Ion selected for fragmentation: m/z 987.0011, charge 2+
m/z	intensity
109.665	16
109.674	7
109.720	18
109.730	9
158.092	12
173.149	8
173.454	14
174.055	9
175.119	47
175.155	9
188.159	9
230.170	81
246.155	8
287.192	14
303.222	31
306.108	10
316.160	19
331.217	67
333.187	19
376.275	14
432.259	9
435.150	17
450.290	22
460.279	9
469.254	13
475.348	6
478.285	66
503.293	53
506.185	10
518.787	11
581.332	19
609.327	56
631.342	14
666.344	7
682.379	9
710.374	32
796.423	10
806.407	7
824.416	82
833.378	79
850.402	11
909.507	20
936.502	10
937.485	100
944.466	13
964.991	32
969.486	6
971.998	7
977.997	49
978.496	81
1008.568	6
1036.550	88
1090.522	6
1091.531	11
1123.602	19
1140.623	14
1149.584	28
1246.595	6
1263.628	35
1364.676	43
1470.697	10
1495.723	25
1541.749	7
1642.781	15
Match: [+229.1629]-TFMTNLVSW[+31.9898]EAVSAR, fairly high
Mods: a TMT 6/10/11-plex tag on the N-terminus and dioxidation on W9; Molecular formula: C84[13C]4H138N21[15N]O27S; Precursor mass error: -2.6 ppm; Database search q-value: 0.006; Protein match: Superoxide dismutase [Fe] 1, chloroplastic (FSD1, P21276); Residues: 189-203; Observed mass: 1971.988 Da; Residues whose order the peaks leave open: L6-S8, W9-E10
Explained peaks: 824.416 b5+; 978.496 precursor-NH3++; 230.170 intact tag; 833.378 y7-NH3+; 331.217 b1+; 478.285 b2+; 609.327 b3+; 503.293 y5+; 977.997 precursor-H2O++; 175.119 y1+; 1364.676 y12+; 1263.628 y11+; 710.374 b4+; 303.222 a1+; 1149.584 y10+; 1495.723 y13+; 450.290 a2+; 316.160 y3-NH3+; 581.332 a3+; 1123.602 b8+; 333.187 y3+; 435.150 internal-SW[+31.9898]E; 1642.781 y14+; 158.092 y1-NH3+; 850.402 y7+; 506.185 internal-SW[+31.9898]EA; 306.108 internal-SW[+31.9898]; 796.423 a5+; 1470.697 b10+; 682.379 a4+; 460.279 b2-H2O+; 432.259 y4+; 246.155 y2+; 806.407 b5-H2O+; 1541.749 b11+; 1246.595 y11-NH3+

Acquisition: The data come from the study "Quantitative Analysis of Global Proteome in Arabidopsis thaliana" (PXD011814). Sample organism: Arabidopsis thaliana. Conditions of this sample: material: seedling. Digestion of the proteins employed trypsin. Instrument = Q Exactive; fragmentation = HCD.